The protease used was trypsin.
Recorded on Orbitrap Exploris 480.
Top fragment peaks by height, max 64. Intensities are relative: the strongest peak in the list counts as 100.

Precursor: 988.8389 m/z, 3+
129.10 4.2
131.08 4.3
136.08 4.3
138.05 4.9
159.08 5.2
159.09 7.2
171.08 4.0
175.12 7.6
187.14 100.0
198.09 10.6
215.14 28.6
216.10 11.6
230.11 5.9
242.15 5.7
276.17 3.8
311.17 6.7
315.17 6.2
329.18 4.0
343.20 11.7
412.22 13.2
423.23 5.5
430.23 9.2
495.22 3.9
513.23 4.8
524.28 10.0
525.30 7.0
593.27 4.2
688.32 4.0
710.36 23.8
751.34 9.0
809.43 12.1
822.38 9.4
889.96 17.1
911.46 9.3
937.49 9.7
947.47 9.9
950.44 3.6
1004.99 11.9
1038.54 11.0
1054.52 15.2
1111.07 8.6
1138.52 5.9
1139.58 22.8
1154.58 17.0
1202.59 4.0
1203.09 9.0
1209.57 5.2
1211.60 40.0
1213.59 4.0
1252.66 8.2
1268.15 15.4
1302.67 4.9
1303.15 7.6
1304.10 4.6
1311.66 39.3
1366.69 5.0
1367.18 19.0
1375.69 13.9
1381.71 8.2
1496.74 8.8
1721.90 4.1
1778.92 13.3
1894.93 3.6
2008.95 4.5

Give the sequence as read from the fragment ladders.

The neutral mass is 2963.495 Da for the 3+ precursor at m/z 988.8389.

In the y series, reading runs from the C-terminus and begins at water plus a proton (19.018):
y1 175.12: +156.10 = R
y2 276.17: +101.05 = T
y3 423.23: +147.06 = F
y4 524.28: +101.05 = T
y5 710.36: +186.08 = W
y6 809.43: +99.07 = V
y7 937.49: +128.06 = Q
y8 1038.54: +101.05 = T
y9 1139.58: +101.04 = T
y10 1252.66: +113.08 = L/I
y11 1381.71: +129.05 = E
y12 1496.74: +115.03 = D
y14 1721.90: +225.16 = a mass that would fit K + P
y15 1778.92: +57.02 = G
y ion 2008.95: +230.03 = an unassigned stretch
Gap between the last y ion and the whole peptide (MH+): 955.55 = an unassigned stretch

Series: b; read from: N-terminus; start: a proton (1.007):
b2 215.14: +214.13 = a mass that would fit L/I + T
b3 343.20: +128.06 = Q
b4 430.23: +87.03 = S

Across the two ladders, b 430.23 to the complement of y 2008.95: 526.33 = an unassigned stretch

From these steps alone: [gap 214.13]QS[gap 526.33][gap 230.03]G[gap 225.16]DELTTQVWTFTR. Each L may be isoleucine.

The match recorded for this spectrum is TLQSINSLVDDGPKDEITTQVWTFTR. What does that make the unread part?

214.13 Da is TL, whose residues add up to 214.132.
526.33 Da is INSLV, whose residues add up to 526.311.
230.03 Da is DD, whose residues add up to 230.054.
225.16 Da is PK, whose residues add up to 225.148.
Its calculated mass is 2963.488 Da, and the precursor gives 2963.495.

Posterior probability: 99%
Fragment annotation: [(159.09, "Imm-W"), (175.12, "y1"), (187.14, "a2"), (198.09, "internal QS-18"), (215.14, "b2"), (216.10, "internal QS"), (230.11, "internal TQ"), (242.15, "internal LQ"), (276.17, "y2"), (311.17, "internal LQS-18"), (315.17, "internal SIN"), (329.18, "internal LQS"), (343.20, "b3"), (412.22, "b4-18"), (423.23, "y3"), (430.23, "b4"), (524.28, "y4"), (525.30, "b5-18"), (710.36, "y5"), (809.43, "y6"), (889.96, "y15^2"), (937.49, "y7"), (947.47, "y16^2"), (1004.99, "y17^2"), (1038.54, "y8"), (1054.52, "y18^2"), (1111.07, "y19^2"), (1139.58, "y9"), (1154.58, "y20^2"), (1202.59, "y21-18^2"), (1203.09, "y21-17^2"), (1211.60, "y21^2"), (1252.66, "y10"), (1268.15, "y22^2"), (1303.15, "y23-17^2"), (1311.66, "y23^2"), (1366.69, "y24-18^2"), (1367.18, "y24-17^2"), (1375.69, "y24^2"), (1381.71, "y11"), (1496.74, "y12"), (1721.90, "y14"), (1778.92, "y15"), (2008.95, "y17")]